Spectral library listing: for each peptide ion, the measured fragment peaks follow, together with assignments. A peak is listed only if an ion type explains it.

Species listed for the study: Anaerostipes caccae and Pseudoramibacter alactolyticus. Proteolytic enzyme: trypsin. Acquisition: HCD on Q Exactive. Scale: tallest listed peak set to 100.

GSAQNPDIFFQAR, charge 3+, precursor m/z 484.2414
101.071 8 Q immonium
112.087 2 R-NH3 immonium
117.066 7 a2
120.081 100 F immonium
145.061 7 b2
158.092 6 y1-NH3
175.119 16 y1
185.091 3 int. PD-CO
198.087 9 b3-H2O
200.103 13 int. AQ
212.103 4 int. NP
213.087 23 int. PD
216.098 3 b3
229.129 3 y2-NH3
243.109 5 int. QN
246.156 10 y2
261.147 3 y4^2
267.149 9 int. FF-CO
276.134 6 int. FQ
295.145 4 int. FF
314.146 4 int. AQN
326.172 3 int. PDI
327.129 7 b4-NH3
334.680 2 y5^2
340.161 3 int. QNP
344.155 4 b4
347.170 3 int. FQA
357.187 6 y3-NH3
374.214 28 y3
441.173 8 b5-NH3
458.199 13 b5
497.258 3 y8^2
504.258 4 y4-NH3
521.283 68 y4
651.318 2 y5-NH3
653.247 3 b7-NH3
668.351 67 y5
766.333 2 b8-NH3
781.435 22 y6
783.359 5 b8
896.459 7 y7
993.514 7 y8
Estimated confidence: 0.99

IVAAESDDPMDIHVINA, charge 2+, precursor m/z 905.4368
185.165 96 a2
213.159 100 b2
242.149 20 int. VAA
272.125 22 int. AAE
284.197 87 b3
344.128 17 int. DPM
350.218 16 int. IHV
355.235 19 b4
366.178 14 int. DIH
371.192 18 int. VAAE
553.309 45 y5
594.273 19 int. PMDIH
666.398 14 y6
693.342 47 int. PMDIHV
992.477 18 y9-NH3
1009.512 79 y9
1124.543 26 y10
1239.582 25 y11
1326.590 36 y12
1597.718 26 y15
Estimated confidence: 0.99

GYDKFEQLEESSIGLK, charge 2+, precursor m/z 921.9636
129.102 100 y1-H2O
130.086 11 y1-NH3
136.075 20 Y immonium
147.112 37 y1
193.097 35 a2
221.092 22 b2
243.132 21 int. LE
244.129 64 int. DK
260.194 10 y2
317.219 70 y3
430.304 21 y4
517.338 20 y5
593.272 33 b5-H2O
604.366 19 y6
611.285 56 b5
733.410 33 y7
740.323 21 b6
754.395 13 y13^2
862.448 59 y8
913.456 15 p-NH3^2
975.539 55 y9
981.468 16 b8
1086.563 21 y10-NH3
1103.599 47 y10
1214.616 19 y11-H2O
1232.641 80 y11
1379.713 76 y12
Estimated confidence: 0.99

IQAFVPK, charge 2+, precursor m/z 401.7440
70.066 7 P immonium
72.081 11 V immonium
73.086 2 V immonium M+1
84.045 2 Q-NH3 immonium
84.081 15 K-NH3 immonium
86.097 100 L/I immonium
101.071 7 Q immonium
120.081 3 F immonium
129.102 15 y1-H2O
130.086 6 y1-NH3
147.113 8 y1
200.102 2 int. QA
219.113 5 int. AF
225.123 5 b2-NH3
226.154 4 y2-H2O
242.150 6 b2
244.165 35 y2
343.233 3 y3
347.170 5 int. QAF
561.339 5 y5
689.399 3 y6
Estimated confidence: 0.95